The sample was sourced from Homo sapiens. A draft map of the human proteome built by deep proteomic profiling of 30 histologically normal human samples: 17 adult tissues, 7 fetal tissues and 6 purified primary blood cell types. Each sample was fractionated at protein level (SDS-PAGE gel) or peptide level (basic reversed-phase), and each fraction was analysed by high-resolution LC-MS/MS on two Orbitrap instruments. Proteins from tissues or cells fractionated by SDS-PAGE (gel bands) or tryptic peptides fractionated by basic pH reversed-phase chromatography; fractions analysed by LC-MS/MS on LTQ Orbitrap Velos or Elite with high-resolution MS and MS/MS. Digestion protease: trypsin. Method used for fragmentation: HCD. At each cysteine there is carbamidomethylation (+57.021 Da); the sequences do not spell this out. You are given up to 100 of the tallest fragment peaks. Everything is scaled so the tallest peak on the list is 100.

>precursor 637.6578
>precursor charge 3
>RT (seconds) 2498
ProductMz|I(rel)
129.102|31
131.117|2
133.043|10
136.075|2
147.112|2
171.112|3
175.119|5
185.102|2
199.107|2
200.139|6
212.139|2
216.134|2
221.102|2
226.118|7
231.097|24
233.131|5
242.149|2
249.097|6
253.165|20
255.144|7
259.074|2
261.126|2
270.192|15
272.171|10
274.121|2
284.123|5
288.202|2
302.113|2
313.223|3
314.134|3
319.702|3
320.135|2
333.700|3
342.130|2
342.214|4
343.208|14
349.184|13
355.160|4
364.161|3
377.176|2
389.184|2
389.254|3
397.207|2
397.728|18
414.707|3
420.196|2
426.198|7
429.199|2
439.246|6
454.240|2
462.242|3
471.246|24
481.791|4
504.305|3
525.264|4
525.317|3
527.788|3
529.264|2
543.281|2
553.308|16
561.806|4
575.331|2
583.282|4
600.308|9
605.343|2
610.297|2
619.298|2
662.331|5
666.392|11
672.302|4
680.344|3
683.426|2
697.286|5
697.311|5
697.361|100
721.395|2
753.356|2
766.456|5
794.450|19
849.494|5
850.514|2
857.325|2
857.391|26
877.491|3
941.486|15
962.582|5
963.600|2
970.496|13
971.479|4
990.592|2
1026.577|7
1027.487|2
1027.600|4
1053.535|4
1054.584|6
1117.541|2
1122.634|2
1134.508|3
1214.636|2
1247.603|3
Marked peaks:
133.04	immonium C(cam)
175.12	y1
226.12	internal PQ
233.13	internal M[Oxidation]L-CO
242.15	internal LQ
253.17	b2-NH3
255.14	y2-NH3
261.13	internal M[Oxidation]L
270.19	b2
272.17	y2
274.12	internal LC
284.12	internal PGE
333.70	b6 2+
343.21	y3
349.18	y6 2+
355.16	internal PQE
389.18	internal LQM[Oxidation]
397.21	internal PGEL
397.73	b7 2+
420.20	y7-H2O 2+
426.20	internal PQEA
429.20	y7 2+
454.24	y4-H2O
462.24	b8-H2O 2+
471.25	b8 2+
525.26	internal PGELQ
525.32	a5
527.79	b9 2+
553.31	b5
583.28	y5-NH3
600.31	y5
666.39	b6
672.30	internal PGELQM[Oxidation]
697.36	y6
766.46	a7
794.45	b7
857.39	y7
877.49	b8-CH4SO
941.49	b8
Peptide candidates: {"IRPGELQM[Oxidation]LCPQEAPR": 0.99}
Formula: C80H135N25O25S2 | Intensity explained: 63% | Bonds covered: 11 of 15 | From protein: Epidermal growth factor receptor kinase substrate 8-like protein 3 (EPS8L3, Q8TE67) | Position in protein: 562-577 | Species: Homo sapiens | Residues whose order the peaks leave open: I1-R2, P3-E5, Q12-E13